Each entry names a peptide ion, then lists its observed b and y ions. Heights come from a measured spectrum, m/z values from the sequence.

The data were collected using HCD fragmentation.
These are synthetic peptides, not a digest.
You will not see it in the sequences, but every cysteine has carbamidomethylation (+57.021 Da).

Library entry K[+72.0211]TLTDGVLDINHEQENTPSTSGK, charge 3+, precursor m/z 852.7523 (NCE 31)
147.113  21 [y1]
204.134  33 [y2]
291.166  24 [y3]
302.171  100 [b2]
316.169  2 [b5++]
392.214  23 [y4]
415.255  44 [b3]
479.246  12 [y5]
516.303  2 [b4]
576.299  87 [y6]
589.270  2 [y11++]
631.330  4 [b5]
657.800  8 [y12++]
677.346  14 [y7]
688.351  1 [b6]
690.362  3 [b12++]
771.363  11 [y14++]
787.420  8 [b7]
791.389  10 [y8]
828.877  1 [y15++]
885.419  43 [y16++]
900.504  2 [b8]
920.432  8 [y9]
934.953  12 [y17++]
940.455  5 [b16++]
963.464  52 [y18++]
1020.977  37 [y19++]
1039.505  6 [b18++]
1048.491  5 [y10]
1071.501  43 [y20++]
1128.043  47 [y21++]
1177.533  18 [y11]
1178.567  25 [y22++]
1314.592  17 [y12]
1428.635  8 [y13]
1508.759  2 [b13]
1656.746  1 [y15]
1769.830  4 [y16]

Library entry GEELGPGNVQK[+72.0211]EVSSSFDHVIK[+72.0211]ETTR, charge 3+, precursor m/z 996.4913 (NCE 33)
175.119  48 [y1]
187.071  100 [b2]
316.114  63 [b3]
377.214  9 [y3]
506.257  10 [y4]
528.296  13 [y8++]
659.344  8 [y10++]
702.859  15 [y11++]
706.373  48 [y5]
789.892  28 [y13++]
819.457  72 [y6]
839.426  10 [y14++]
853.405  8 [b9]
903.947  26 [y15++]
918.525  38 [y7]
1004.005  41 [y16++]
1055.584  45 [y8]
1068.034  12 [y17++]
1117.569  28 [y18++]
1170.611  18 [y9]
1203.101  15 [y20++]
1251.627  22 [y21++]
1280.138  43 [y22++]
1336.680  11 [y23++]
1404.712  16 [y11]
1491.744  14 [y12]
1578.776  51 [y13]
1677.844  19 [y14]
1806.887  11 [y15]

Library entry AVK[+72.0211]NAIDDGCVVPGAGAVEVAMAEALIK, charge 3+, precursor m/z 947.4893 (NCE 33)
147.113  18 [y1]
171.113  3 [b2]
260.197  18 [y2]
335.200  4 [b6++]
371.229  23 [b3]
373.281  9 [y3]
392.714  3 [b7++]
444.318  21 [y4]
450.227  4 [b8++]
478.738  4 [b9++]
485.272  14 [b4]
556.309  50 [b5]
573.361  14 [y5]
644.398  21 [y6]
669.393  35 [b6]
763.916  67 [y16++]
775.438  29 [y7]
784.420  14 [b7]
813.450  3 [y17++]
846.475  46 [y8]
899.447  14 [b8]
945.544  30 [y9]
956.468  12 [b9]
1074.586  48 [y10]
1173.655  30 [y11]
1199.075  3 [b24++]
1244.692  8 [y12]
1301.713  27 [y13]
1372.750  5 [y14]
1429.772  8 [y15]
1526.825  100 [y16]
1625.893  4 [y17]

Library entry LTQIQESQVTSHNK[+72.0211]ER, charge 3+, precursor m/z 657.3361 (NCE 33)
175.119  20 [y1]
215.139  26 [b2]
304.162  7 [y2]
343.198  25 [b3]
378.193  9 [y5++]
421.709  7 [y6++]
456.282  5 [b4]
472.233  11 [y7++]
504.278  12 [y3]
521.767  9 [y8++]
585.797  7 [y9++]
618.321  32 [y4]
629.313  35 [y10++]
693.834  36 [y11++]
755.379  31 [y5]
757.863  34 [y12++]
814.405  42 [y13++]
842.411  55 [y6]
878.435  6 [y14++]
928.958  7 [y15++]
943.459  100 [y7]
1042.528  41 [y8]
1170.586  17 [y9]
1257.618  32 [y10]
1386.661  23 [y11]
1514.719  9 [y12]